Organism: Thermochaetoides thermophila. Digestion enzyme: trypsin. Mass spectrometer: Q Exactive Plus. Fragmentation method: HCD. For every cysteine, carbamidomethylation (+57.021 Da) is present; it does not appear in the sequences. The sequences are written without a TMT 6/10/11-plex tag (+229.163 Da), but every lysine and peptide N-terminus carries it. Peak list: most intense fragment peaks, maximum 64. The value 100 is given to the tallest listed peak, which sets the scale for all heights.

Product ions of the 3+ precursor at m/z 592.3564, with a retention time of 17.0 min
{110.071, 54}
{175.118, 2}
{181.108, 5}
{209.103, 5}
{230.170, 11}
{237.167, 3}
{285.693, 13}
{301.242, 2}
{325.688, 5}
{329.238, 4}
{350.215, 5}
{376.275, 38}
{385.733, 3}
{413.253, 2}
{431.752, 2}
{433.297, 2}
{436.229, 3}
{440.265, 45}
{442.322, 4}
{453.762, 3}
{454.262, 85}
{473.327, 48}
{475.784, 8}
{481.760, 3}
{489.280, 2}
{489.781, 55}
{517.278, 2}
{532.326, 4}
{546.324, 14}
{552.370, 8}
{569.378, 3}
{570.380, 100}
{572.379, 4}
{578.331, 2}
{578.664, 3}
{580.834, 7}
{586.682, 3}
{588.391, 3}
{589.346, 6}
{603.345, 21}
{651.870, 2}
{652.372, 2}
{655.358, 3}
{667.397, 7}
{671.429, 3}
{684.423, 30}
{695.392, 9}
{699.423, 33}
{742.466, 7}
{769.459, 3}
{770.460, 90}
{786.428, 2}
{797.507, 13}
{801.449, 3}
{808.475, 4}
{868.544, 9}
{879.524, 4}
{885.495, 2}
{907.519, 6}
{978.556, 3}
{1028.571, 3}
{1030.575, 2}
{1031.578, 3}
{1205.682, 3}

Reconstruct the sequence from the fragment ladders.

The precursor sits at m/z 592.3564 with charge 3+, so the neutral mass is 1774.047 Da.

The y ions, taken from the C-terminus, build up from water plus a proton (19.018):
y1 376.275: +357.257 = K(+229.16)
y2 473.327: +97.052 = P
y3 570.380: +97.053 = P
y4 684.423: +114.043 = N
y5 797.507: +113.084 = L/I
y6 868.544: +71.037 = A
The whole peptide (MH+) lies 906.51 above the last y ion, matching a gap (residues unknown)

Start at 1.007 (a proton) and follow the b series from the N-terminus:
b1 329.238: +328.231 = V with the terminal +229.16
b2 442.322: +113.084 = L/I
b4 699.423: +257.101 = a gap that fits A + W, or C(+57.02) + P, or E + Q (order open)
b5 770.460: +71.037 = A
b6 907.519: +137.059 = H
b7 978.556: +71.037 = A
b9 1205.682: +227.126 = a gap that fits A + R, or L/I + N, or Q + V (order open)
Delta mass, final b ion to full peptide (MH+ minus water): 551.36 = a gap (residues unknown)

What the steps support is VL<gap 257.101>AHALNPPK; they leave the rest open. Any L could be I.

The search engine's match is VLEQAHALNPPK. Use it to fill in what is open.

257.101 Da is EQ, whose residues add up to 257.101.
Its calculated mass is 1774.051 Da, and the precursor gives 1774.047.

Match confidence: high
Assigned peaks: 110.071 (immonium H), 181.108 (int(AH-CO)), 209.103 (int(AH)), 230.170 (intact tag), 237.167 (y2++), 285.693 (y3++), 301.242 (a1), 329.238 (b1), 376.275 (y1), 436.229 (int(HALN)), 442.322 (b2), 454.262 (b6++), 473.327 (y2), 489.781 (b7++), 546.324 (b8++), 552.370 (y3-H2O), 570.380 (y3), 586.682 (parent-NH3+++), 603.345 (b9++), 651.870 (b10++), 652.372 (b10++ isotope), 667.397 (y4-NH3), 671.429 (a4), 684.423 (y4), 699.423 (b4), 742.466 (a5), 770.460 (b5), 797.507 (y5), 868.544 (y6), 879.524 (a6), 907.519 (b6), 978.556 (b7), 1205.682 (b9)